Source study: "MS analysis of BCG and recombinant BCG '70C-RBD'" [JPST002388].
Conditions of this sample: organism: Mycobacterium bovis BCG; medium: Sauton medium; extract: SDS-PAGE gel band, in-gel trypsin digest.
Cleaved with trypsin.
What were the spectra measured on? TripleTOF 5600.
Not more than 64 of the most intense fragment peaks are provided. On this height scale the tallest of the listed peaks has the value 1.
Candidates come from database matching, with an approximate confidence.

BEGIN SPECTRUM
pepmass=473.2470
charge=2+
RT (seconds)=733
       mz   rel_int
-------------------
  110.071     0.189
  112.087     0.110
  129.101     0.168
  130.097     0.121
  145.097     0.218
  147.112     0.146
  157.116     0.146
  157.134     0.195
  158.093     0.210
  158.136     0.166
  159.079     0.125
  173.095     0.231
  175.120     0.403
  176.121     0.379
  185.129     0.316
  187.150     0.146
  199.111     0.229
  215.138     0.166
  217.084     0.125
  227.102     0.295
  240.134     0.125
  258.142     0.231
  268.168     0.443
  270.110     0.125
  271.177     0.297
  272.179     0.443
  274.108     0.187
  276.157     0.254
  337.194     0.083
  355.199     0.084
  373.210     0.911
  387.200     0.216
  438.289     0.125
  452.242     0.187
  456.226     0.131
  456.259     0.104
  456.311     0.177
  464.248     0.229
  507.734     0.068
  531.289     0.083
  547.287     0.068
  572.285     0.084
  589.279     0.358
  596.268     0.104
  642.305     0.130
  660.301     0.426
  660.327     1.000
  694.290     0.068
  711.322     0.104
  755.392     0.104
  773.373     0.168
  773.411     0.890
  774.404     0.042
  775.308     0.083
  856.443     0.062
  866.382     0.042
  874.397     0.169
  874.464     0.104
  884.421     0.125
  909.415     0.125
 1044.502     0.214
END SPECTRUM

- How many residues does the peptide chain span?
  Residue count: 9.

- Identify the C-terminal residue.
  K = lysine.

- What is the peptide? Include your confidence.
  1. ATLADTPEK [99%]

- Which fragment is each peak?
  129.101 -> y1-H2O; 145.097 -> a2; 147.112 -> y1; 157.134 -> internal-LA-CO; 173.095 -> b2; 185.129 -> internal-LA; 199.111 -> internal-TP; 215.138 -> internal-TL; 217.084 -> internal-DT; 227.102 -> internal-PE; 258.142 -> y2-H2O; 268.168 -> b3-H2O; 276.157 -> y2; 355.199 -> y3-H2O; 373.210 -> y3; 387.200 -> y7 2+; 464.248 -> p-H2O 2+; 589.279 -> y5; 642.305 -> y6-H2O; 660.327 -> y6; 755.392 -> y7-H2O; 773.411 -> y7; 856.443 -> y8-H2O; 874.464 -> y8

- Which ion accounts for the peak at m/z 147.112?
  That's y1 at m/z 147.112, in other words the last residue (K), charge 1+.

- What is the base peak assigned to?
  m/z 660.327 represents y6, namely the last 6 residues (ADTPEK), charge 1+.

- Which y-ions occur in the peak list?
  y1, y2, y3, y5, y6, y7 and y8.